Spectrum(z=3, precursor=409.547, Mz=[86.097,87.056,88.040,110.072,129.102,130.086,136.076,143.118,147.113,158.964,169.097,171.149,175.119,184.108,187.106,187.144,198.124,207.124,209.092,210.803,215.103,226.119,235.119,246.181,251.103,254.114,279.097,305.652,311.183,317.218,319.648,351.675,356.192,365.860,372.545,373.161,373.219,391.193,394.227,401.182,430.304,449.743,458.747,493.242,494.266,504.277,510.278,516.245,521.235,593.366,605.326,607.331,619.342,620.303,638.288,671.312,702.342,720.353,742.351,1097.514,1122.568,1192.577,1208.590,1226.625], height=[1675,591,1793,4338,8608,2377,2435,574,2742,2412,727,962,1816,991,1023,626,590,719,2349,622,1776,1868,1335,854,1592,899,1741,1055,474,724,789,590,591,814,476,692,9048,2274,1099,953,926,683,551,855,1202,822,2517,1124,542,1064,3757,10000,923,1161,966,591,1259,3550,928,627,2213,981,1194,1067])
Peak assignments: 175.119 y(1)+ | 373.219 y(3)+ | 510.278 y(4)+ | 607.331 y(5)+ | 521.235 b(4)+ | 620.303 b(5)+ | 356.192 y(3)-NH3+ | 226.119 b(2)-NH3+ | 87.056 a(1)+ | 493.242 a(4)+ | 1226.625 prec+ | 88.040 imm(D) | 110.072 imm(H) | 136.076 imm(Y)
Possible peptides:
#1 NKDYVPHPTR (confidence 0.98)
Chemical formula: C54H83N17O16; Theoretical neutral mass: 1225.6204 Da; Matched intensity: 36%; Bond coverage: 5 of 9; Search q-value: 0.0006; Source protein: dolichyl-phosphooligosaccharide-protein glycotransferase (NVIE_025270, A0A060HUN4); Position in protein: 722-731; Organism: Nitrososphaera viennensis

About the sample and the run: The sample was obtained from Nitrososphaera viennensis EN76. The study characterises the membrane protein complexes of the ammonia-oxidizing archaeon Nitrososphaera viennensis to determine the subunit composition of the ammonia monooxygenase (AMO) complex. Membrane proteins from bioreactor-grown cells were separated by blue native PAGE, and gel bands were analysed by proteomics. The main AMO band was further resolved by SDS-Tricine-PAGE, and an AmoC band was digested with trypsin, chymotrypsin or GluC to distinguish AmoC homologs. Conditions of this sample: strain: EN76; material: membrane fraction; medium: freshwater medium with ammonium chloride and pyruvate; setting: continuous bioreactor culture; extract: n-dodecyl-beta-D-maltoside solubilised membrane proteins, gel bands. The protease here was trypsin. For these measurements the instrument was Q Exactive HF. Multiply charged fragments may be listed at their singly charged m/z, since the data were charge-deconvoluted.